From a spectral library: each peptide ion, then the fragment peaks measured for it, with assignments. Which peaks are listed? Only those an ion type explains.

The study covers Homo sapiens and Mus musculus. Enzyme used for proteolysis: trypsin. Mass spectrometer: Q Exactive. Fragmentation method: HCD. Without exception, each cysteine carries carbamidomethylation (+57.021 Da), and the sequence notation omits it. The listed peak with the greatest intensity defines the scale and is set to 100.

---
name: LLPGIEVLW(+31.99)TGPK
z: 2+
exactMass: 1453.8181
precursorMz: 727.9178
m_z: [102.056, 127.086, 129.102, 130.086, 147.113, 155.082, 171.113, 183.148, 199.181, 211.144, 227.176, 243.134, 244.166, 268.166, 301.186, 397.208, 402.235, 496.275, 603.277, 606.323, 614.833, 620.307, 733.391, 832.458, 961.499, 1131.604, 1228.657]
ab: [5, 3, 7, 3, 7, 39, 2, 3, 20, 2, 11, 5, 5, 21, 3, 19, 6, 8, 5, 2, 100, 12, 23, 21, 30, 24, 18]
ann: ["immonium E", "internal PG-CO", "y_1-H2O", "y_1-NH3", "y_1", "internal PG", "internal GI", "internal LP-CO", "a_2", "internal LP", "b_2", "internal IE", "y_2", "internal LPG", "y_3", "internal PGIE", "y_4", "internal PGIEV", "y_5-NH3", "y_11-NH3++", "y_11++", "y_5", "y_6", "y_7", "y_8", "y_10", "y_11"]
Match probability: 90%